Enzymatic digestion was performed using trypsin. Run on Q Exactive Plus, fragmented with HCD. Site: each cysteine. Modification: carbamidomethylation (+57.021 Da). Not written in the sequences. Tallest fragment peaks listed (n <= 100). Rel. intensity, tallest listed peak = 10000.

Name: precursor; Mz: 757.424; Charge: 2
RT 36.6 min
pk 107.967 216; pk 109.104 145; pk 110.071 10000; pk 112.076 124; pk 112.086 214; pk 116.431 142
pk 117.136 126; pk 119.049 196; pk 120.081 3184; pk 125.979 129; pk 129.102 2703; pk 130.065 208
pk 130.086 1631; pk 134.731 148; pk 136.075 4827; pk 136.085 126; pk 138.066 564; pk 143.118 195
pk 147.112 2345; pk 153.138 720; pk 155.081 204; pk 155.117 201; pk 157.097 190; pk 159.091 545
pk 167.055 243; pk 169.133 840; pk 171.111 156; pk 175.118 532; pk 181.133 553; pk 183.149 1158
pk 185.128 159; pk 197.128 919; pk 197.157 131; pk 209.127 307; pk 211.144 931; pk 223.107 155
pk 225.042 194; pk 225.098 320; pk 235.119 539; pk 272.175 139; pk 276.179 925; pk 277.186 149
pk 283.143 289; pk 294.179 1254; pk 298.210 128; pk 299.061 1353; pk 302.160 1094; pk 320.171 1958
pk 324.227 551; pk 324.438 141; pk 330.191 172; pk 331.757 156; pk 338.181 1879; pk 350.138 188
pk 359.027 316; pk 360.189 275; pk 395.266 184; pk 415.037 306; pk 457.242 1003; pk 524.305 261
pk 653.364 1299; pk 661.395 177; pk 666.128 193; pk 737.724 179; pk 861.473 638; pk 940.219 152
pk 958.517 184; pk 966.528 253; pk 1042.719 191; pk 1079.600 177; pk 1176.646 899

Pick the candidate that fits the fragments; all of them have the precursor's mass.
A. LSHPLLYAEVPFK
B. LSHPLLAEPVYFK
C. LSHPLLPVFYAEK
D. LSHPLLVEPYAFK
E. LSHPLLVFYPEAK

Answer: B
The number of matched b and y ions is 7 for A, 11 for B, 6 for C, 7 for D and 6 for E.

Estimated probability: 99%
What each peak is:
110.071 immonium H
120.081 immonium F
129.102 y1-H2O+
130.086 y1-NH3+
136.075 immonium Y
147.112 y1+
169.133 int(PV-CO)
183.149 int(PL-CO)
185.128 int(LA)
197.128 int(PV)
211.144 int(PL)
225.098 int(SH)
235.119 int(HP)
294.179 y2+
298.210 int(LLA)
320.171 b3-H2O+
324.227 int(PLL)
338.181 b3+
360.189 int(PVY)
395.266 int(PLLA)
457.242 y3+
524.305 int(PLLAE)
653.364 y5+
661.395 b6+
861.473 b8+
958.517 b9+
966.528 y8+
1079.600 y9+
1176.646 y10+